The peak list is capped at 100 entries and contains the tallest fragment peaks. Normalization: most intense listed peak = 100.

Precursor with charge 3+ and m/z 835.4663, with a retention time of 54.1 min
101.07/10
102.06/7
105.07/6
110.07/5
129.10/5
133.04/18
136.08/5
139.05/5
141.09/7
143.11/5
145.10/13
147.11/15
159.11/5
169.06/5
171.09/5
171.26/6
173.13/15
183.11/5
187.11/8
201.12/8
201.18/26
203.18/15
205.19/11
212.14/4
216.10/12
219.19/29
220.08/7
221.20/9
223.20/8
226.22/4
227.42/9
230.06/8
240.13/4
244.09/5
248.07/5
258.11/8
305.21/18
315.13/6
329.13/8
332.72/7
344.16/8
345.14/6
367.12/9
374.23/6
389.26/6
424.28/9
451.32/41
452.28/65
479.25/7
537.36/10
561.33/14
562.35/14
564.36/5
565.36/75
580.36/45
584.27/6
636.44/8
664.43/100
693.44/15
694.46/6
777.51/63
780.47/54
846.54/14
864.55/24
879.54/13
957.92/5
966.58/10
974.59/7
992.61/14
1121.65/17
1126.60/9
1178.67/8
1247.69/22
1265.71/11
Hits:
#1 (itraq8)-FIVLSQEGSLC(cam)SVSIEK(itraq8) 0.99
Formula: C97[13C]14H186N26[15N]2O34S; Theoretical neutral mass: 2503.3817 Da; Share of listed intensity explained: 72%; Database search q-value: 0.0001; From protein: Myosin light chain kinase, smooth muscle (MYLK, A0A452ET89); Taxon: Capra hircus
Annotated peaks:
- 101.07: imm Q
- 102.06: imm E
- 133.04: imm C(cam)
- 159.11: internal SV-CO
- 173.13: internal LS-CO
- 187.11: internal SV
- 201.12: internal LS
- 216.10: internal SQ
- 220.08: internal C(cam)S-CO
- 230.06: internal C(cam)S-H2O
- 248.07: internal C(cam)S
- 258.11: internal QE
- 305.21: whole tag
- 345.14: internal SQE
- 424.28: a1
- 451.32: y1
- 452.28: b1
- 537.36: a2
- 562.35: y2-H2O
- 565.36: b2
- 580.36: y2
- 636.44: a3
- 664.43: b3
- 693.44: y3
- 777.51: b4
- 780.47: y4
- 846.54: b5-H2O
- 864.55: b5
- 879.54: y5
- 966.58: y6
- 974.59: b6-H2O
- 992.61: b6
- 1121.65: b7
- 1126.60: y7
- 1178.67: b8
- 1247.69: b9-H2O
- 1265.71: b9

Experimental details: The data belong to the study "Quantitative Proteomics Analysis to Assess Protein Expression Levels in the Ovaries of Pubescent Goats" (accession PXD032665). The sample originates from Capra hircus. Sample conditions: strain: Anhui white goat; material: ovary; itraq mix: prepubertal and pubertal ovaries. Digestion of the proteins employed trypsin. The experiment used Q Exactive HF as its mass spectrometer.